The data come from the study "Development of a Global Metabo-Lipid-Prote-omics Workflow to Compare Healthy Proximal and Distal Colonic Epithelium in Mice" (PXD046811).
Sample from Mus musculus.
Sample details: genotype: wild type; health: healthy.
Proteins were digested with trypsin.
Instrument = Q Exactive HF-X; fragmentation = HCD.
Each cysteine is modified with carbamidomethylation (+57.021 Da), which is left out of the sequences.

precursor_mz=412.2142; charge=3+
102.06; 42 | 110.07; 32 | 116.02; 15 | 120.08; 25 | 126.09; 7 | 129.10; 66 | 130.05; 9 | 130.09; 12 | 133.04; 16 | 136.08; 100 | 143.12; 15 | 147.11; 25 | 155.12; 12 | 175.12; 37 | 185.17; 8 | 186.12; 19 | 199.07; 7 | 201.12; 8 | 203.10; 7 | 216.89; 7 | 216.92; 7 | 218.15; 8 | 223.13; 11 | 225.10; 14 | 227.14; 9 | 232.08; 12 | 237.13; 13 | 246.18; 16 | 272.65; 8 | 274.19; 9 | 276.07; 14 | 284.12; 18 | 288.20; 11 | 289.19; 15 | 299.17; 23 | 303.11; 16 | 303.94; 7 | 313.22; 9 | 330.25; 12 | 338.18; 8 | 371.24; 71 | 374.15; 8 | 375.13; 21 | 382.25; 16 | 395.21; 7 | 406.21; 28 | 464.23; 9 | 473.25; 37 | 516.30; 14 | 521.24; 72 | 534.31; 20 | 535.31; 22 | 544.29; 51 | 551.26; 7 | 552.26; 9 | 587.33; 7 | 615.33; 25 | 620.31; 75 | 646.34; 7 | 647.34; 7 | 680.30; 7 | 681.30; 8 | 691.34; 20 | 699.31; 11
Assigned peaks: 147.11 = y1 +K, 246.18 = y2 +V, 406.21 = y3 +C, 521.24 = y4 +D, 620.31 = y5 +V, 691.34 = y6 +A, 313.22 = b3 +KIA, 473.25 = b4 +C, 237.13 = b4++, 544.29 = b5 +A, 272.65 = b5++, 615.33 = b6 +A, 129.10 = y1-H2O, 130.09 = y1-NH3, 516.30 = a5, 303.11 = int(ACA), 374.15 = int(ACAA), 375.13 = int(VDC), 133.04 = imm. C(cam)
Suggested sequence: KIACAAVDCVK
Posterior probability: 0.99
Mods: only the fixed ones
Molecular formula: C51H91N15O16S2
Monoisotopic mass: 1233.6210 Da
Mass error: -0.2 ppm
Protein match: Protein disulfide-isomerase A5 (Pdia5, Q921X9)
Protein's organism: Mus musculus